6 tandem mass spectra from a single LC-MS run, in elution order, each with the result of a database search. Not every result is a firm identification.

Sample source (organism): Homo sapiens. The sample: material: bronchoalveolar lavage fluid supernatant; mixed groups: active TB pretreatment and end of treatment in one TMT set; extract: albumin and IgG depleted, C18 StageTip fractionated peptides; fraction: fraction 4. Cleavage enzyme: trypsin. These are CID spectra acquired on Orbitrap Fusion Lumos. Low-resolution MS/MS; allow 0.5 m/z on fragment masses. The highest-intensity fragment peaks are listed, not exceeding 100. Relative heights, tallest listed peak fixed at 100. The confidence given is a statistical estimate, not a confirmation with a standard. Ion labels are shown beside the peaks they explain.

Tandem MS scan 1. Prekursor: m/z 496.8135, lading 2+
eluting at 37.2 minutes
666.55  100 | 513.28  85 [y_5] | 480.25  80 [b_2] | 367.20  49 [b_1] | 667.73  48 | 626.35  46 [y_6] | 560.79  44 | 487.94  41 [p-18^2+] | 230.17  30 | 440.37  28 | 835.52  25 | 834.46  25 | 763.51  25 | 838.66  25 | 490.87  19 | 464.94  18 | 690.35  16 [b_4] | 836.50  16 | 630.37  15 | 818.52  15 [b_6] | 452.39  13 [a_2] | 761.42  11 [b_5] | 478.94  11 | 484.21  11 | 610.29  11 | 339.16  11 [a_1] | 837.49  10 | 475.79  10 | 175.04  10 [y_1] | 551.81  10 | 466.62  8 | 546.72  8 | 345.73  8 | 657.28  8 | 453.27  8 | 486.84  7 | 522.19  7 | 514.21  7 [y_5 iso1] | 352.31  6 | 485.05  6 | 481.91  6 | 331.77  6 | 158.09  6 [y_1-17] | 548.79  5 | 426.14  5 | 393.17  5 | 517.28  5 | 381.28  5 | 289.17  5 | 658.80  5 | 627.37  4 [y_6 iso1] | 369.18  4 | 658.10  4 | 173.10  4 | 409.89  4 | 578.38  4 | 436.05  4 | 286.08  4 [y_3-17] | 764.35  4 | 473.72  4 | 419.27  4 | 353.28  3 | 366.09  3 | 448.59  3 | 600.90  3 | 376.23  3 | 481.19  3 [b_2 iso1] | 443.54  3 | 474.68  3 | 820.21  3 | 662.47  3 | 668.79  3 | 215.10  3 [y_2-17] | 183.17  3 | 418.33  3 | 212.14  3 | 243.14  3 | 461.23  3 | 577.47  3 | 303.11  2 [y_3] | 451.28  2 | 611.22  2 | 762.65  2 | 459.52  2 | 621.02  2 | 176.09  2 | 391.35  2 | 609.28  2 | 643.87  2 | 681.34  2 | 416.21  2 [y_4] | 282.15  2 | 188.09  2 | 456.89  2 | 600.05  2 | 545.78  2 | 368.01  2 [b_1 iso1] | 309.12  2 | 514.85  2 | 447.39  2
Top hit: [TMT6plex]-HIPIAGR [70%]

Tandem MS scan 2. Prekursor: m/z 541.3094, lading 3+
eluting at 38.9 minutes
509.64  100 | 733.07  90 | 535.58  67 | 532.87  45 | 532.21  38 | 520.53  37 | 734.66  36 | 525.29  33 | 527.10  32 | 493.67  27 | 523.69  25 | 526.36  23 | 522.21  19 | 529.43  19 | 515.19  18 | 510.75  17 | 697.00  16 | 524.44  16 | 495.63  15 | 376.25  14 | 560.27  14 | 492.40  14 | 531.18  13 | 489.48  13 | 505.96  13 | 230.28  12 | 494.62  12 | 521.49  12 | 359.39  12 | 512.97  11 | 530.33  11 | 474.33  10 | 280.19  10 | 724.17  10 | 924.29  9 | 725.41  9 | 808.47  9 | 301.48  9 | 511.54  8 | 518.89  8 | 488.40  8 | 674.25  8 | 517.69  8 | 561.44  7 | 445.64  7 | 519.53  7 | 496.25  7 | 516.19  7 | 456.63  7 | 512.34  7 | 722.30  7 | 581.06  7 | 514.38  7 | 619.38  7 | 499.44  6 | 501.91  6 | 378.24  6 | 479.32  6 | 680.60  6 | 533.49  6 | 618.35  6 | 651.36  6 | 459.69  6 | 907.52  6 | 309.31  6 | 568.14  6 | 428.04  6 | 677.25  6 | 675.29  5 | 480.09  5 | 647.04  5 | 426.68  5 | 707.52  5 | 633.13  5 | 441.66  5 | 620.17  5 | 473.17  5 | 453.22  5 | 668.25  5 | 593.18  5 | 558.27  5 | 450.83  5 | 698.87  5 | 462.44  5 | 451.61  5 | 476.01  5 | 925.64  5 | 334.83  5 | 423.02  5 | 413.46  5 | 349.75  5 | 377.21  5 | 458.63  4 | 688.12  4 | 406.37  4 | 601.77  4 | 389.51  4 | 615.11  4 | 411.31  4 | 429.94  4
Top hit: none found

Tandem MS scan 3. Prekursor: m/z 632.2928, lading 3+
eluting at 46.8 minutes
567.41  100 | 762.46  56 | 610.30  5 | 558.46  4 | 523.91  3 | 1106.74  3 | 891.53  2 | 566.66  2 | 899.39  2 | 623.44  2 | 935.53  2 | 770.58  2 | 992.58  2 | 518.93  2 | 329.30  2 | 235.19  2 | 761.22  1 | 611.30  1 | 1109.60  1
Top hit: no confident match

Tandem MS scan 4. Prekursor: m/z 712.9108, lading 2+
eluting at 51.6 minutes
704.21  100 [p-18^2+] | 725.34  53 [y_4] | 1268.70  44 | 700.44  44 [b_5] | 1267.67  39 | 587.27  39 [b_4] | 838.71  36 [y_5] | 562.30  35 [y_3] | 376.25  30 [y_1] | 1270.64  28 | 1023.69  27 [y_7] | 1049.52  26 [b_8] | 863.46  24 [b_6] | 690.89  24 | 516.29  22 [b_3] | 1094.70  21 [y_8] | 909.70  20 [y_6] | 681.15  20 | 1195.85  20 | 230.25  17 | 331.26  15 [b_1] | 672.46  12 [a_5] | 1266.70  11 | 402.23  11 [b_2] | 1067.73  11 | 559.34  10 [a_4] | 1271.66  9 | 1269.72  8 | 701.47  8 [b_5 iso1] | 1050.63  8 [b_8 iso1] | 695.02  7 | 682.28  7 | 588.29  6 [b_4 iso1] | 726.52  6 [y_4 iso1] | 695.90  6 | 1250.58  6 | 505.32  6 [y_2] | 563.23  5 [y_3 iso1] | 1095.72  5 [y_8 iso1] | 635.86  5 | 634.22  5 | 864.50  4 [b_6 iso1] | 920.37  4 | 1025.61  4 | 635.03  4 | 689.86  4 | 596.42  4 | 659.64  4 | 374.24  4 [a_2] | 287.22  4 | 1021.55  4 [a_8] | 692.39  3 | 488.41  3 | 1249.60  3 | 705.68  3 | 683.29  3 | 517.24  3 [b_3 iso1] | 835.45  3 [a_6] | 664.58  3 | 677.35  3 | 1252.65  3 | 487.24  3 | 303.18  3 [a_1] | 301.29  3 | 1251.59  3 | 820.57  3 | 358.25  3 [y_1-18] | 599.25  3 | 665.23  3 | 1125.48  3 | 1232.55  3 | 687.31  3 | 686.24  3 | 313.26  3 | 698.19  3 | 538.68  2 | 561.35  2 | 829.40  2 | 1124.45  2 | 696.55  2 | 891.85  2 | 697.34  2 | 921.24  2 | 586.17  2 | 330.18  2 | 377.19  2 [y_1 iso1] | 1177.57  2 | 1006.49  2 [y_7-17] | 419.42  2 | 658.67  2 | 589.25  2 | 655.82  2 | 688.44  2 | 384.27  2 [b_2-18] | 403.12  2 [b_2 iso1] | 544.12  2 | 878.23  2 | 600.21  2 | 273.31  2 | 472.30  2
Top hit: [TMT6plex]-TANAIYGEK[TMT6plex] [99%]
Modifications: a TMT 6/10/11-plex tag on the N-terminus and a TMT 6/10/11-plex tag on K9 | Matched intensity: 60% | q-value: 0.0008 | Protein: Serpin B10 (SERPINB10, P48595)

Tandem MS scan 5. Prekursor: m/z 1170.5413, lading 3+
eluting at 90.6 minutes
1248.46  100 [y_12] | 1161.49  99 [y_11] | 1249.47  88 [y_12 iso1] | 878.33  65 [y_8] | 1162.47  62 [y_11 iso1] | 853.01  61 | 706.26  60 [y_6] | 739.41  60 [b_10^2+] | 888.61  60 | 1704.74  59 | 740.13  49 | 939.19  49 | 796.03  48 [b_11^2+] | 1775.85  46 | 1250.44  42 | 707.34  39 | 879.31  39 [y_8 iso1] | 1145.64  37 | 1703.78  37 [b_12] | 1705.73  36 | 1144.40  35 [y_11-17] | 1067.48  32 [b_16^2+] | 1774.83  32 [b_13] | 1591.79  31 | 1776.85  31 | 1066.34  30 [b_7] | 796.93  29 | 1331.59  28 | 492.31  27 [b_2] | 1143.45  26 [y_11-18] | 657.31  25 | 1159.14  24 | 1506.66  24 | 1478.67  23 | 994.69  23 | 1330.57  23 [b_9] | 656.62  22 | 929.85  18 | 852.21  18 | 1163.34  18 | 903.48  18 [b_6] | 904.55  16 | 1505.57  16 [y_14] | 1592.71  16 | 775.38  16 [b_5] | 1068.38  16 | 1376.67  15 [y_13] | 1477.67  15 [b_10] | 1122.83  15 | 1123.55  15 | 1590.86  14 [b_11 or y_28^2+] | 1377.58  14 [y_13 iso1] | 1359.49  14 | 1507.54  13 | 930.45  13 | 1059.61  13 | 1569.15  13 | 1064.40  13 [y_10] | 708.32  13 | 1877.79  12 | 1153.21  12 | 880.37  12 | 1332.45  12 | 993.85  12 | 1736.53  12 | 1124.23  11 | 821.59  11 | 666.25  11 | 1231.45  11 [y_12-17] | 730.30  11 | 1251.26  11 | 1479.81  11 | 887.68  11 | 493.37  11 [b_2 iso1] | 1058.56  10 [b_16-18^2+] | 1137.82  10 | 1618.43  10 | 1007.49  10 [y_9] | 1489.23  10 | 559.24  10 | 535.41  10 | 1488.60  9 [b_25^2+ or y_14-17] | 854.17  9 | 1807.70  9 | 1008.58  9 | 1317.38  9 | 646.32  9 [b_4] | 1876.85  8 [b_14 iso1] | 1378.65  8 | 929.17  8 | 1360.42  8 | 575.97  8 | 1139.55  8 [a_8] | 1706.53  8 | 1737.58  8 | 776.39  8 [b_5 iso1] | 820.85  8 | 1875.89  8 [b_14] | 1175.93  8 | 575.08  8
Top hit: [TMT6plex]-VYPGEQYTYM[Oxidation]LLATEEQSPGEGDGNC[Carbamidomethyl]VTR [99%]
Modifications: a TMT 6/10/11-plex tag on the N-terminus, oxidation on M10 and carbamidomethylation on C26 | Matched intensity: 46% | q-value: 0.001 | Protein: Ceruloplasmin (CP, P00450)

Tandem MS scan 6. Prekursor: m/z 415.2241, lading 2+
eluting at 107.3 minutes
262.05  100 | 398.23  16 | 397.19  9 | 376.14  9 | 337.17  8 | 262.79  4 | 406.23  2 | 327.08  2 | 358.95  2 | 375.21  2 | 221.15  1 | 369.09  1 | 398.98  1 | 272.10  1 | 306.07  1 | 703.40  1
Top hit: unassigned